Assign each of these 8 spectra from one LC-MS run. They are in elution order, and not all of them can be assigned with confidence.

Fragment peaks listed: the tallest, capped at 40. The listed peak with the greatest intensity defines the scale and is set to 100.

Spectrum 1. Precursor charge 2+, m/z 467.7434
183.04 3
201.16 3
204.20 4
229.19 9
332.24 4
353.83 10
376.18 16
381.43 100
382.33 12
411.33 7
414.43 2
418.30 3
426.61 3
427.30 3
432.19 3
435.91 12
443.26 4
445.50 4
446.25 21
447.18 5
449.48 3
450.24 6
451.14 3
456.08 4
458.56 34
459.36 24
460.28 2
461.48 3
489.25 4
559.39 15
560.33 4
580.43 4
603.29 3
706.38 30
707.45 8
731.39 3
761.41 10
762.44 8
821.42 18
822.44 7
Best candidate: IDM[+15.9949]INQGK
Match confidence: confident
Competing matches: none in contention
Residues the ladder does not order: G7-K8
Interpreted peaks:
a2+	201.16
y2+	204.20
b2+	229.19
y3+	332.24
y6++	353.83
b3+	376.18
y7++	411.33
y4+	446.25
y4+ isotope	447.18
p-H2O++	458.56
b4+	489.25
y5+	559.39
y5+ isotope	560.33
b5+	603.29
y6+	706.38
y6+ isotope	707.45
b6+	731.39
y7+	821.42
y7+ isotope	822.44

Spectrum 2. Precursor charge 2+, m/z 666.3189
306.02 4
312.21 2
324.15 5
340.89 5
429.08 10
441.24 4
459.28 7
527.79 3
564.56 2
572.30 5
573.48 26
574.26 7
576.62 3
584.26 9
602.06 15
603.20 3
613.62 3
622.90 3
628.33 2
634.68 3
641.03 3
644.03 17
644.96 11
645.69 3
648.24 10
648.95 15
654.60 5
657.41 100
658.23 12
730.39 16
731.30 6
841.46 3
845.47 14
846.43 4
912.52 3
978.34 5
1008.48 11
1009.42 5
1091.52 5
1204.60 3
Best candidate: EGHYDGTIFHR
Match confidence: confident
Competing matches: none in contention
Residues the ladder does not order: E1-G2, G6-T7, H10-R11
Interpreted peaks:
b3-H2O+	306.02
y2+	312.21
b3+	324.15
y3-H2O+	441.24
y3+	459.28
y4+	572.30
y9++	573.48
b5-H2O+	584.26
y10++ or b5+	602.06
p-H2O++	657.41
y6+	730.39
y6+ isotope	731.30
y7+	845.47
y7+ isotope	846.43
y8+	1008.48
y8+ isotope	1009.42

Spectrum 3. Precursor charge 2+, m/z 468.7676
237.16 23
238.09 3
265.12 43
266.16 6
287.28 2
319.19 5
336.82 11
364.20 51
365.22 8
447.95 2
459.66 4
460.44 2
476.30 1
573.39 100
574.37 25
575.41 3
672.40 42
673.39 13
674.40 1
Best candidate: TYVPTSLR
Match confidence: fairly confident
Competing matches: none in contention
Residues the ladder does not order: T1-Y2, T5-R8
Interpreted peaks:
a2+	237.16
b2+	265.12
y5++	287.28
y6++	336.82
b3+	364.20
b3+ isotope	365.22
y4+	476.30
y5+	573.39
y5+ isotope	574.37
y6+	672.40
y6+ isotope	673.39

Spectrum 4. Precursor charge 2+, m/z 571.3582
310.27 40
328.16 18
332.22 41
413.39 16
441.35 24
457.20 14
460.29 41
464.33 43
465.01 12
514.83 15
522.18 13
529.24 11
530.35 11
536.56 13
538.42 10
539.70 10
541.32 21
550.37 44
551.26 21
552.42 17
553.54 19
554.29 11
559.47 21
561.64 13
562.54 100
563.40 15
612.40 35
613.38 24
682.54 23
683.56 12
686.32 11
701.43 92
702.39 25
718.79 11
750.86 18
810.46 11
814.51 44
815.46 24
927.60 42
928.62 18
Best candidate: LTLLQIQGGAK
Match confidence: confident
Competing matches: none in contention
Residues the ladder does not order: Q5-I6, G8-K11
Interpreted peaks:
b3-H2O+	310.27
b3+	328.16
y4+	332.22
a4+	413.39
b4+	441.35
y5+	460.29
y9++	464.33
y10++	514.83
p-H2O++	562.54
b6+	682.54
b6+ isotope	683.56
y7+	701.43
y7+ isotope	702.39
b7+	810.46
y8+	814.51
y8+ isotope	815.46
y9+	927.60
y9+ isotope	928.62

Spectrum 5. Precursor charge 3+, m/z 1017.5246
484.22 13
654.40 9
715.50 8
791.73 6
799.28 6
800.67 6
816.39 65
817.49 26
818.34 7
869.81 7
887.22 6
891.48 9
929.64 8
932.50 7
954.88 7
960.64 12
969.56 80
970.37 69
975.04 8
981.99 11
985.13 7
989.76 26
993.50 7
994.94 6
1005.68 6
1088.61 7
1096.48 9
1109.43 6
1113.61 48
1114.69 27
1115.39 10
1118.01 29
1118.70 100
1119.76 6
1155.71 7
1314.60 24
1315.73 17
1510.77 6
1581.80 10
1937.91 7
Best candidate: NAM[+15.9949]KQAGVPTVPGSDGPLPEDEETALAIAR
Match confidence: tentative
Competing matches: none in contention
Interpreted peaks:
y7+	715.50
y15++	791.73
b8+	816.39
b8+ isotope	817.49
y19-H2O++	960.64
y19++	969.56
b20++	981.99
y10+	1088.61
b11-NH3+	1096.48
b11+	1113.61
b11+ isotope	1114.69
y22++	1118.01
y12+	1314.60
y12+ isotope	1315.73
y15+	1581.80
y19+	1937.91

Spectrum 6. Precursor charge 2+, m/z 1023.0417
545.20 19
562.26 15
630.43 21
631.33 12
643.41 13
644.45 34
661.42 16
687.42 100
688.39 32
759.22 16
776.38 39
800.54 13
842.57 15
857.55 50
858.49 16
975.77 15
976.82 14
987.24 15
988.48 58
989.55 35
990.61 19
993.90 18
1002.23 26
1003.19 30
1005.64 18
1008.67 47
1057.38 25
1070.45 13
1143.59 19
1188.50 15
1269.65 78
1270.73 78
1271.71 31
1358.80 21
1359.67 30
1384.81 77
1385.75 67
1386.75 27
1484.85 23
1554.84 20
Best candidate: AYANAAVDPAIMGIGPVSATR
Match confidence: confident
Competing matches: none in contention
Residues the ladder does not order: A1-A5, P9-I11, P16-R21
Interpreted peaks:
b6-NH3+	545.20
b6+	562.26
y6+	630.43
b7-H2O+	643.41
b7+	661.42
y7+	687.42
y7+ isotope	688.39
b8-NH3+	759.22
b8+	776.38
y8+	800.54
y9+	857.55
y9+ isotope	858.49
y10+	988.48
y10+ isotope	989.55
b12+	1188.50
y13+	1269.65
y13+ isotope	1270.73
b14+	1358.80
y14+	1384.81
y14+ isotope	1385.75
y16+	1554.84

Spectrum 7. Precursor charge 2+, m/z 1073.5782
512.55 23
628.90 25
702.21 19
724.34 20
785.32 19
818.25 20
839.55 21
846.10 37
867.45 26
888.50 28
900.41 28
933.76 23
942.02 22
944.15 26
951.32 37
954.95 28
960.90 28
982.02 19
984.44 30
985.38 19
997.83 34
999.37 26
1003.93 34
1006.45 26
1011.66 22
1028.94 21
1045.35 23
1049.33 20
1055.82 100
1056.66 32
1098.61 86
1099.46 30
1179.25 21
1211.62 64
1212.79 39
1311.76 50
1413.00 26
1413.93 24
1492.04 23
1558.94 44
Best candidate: SNLSGEFTVINPYLVHDLK
Match confidence: fairly confident
Competing matches: none in contention
Residues the ladder does not order: S1-E6, F7-V9, P12-Y13, L14-D17, L18-K19
Interpreted peaks:
y6+	724.34
b8-H2O+	818.25
b17++	944.15
y8+	984.44
y8+ isotope	985.38
y9+	1098.61
y9+ isotope	1099.46
y10+	1211.62
y10+ isotope	1212.79
y13+	1558.94

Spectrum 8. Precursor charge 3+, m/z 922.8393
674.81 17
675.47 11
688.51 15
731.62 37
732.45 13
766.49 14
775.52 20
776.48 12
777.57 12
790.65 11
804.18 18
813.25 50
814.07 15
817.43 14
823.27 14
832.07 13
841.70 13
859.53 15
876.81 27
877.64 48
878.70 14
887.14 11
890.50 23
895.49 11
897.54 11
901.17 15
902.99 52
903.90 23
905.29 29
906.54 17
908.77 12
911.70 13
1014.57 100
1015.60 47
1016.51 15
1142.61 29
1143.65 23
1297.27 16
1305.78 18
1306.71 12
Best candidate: HLLQGPAAAATFLGLYQPAASLEEAAR
Match confidence: fairly confident
Competing matches: none in contention
Residues the ladder does not order: H1-A9, A10-L15, P18-A20, L22-R27
Interpreted peaks:
y6+	688.51
b15++	731.62
y7+	775.52
y7+ isotope	776.48
b16-H2O++	804.18
b16++	813.25
b9+	859.53
y10+	1014.57
y10+ isotope	1015.60
y11+	1142.61
y11+ isotope	1143.65
y12+	1305.78
y12+ isotope	1306.71

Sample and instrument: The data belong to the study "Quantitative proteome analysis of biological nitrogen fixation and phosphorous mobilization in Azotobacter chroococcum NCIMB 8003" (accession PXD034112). Cells washed in phosphate buffer, sonicated, proteins precipitated with 2D Clean-Up kit, resuspended in urea buffer; label-free LC-MS/MS on Orbitrap Fusion. The sample: organism: Azotobacter chroococcum; strain: NCIMB 8003; material: cells. Cleaved with trypsin. Peptides were fragmented with CID and the spectra were recorded on Orbitrap Fusion. The fragment scans are low resolution (about ±0.5 m/z).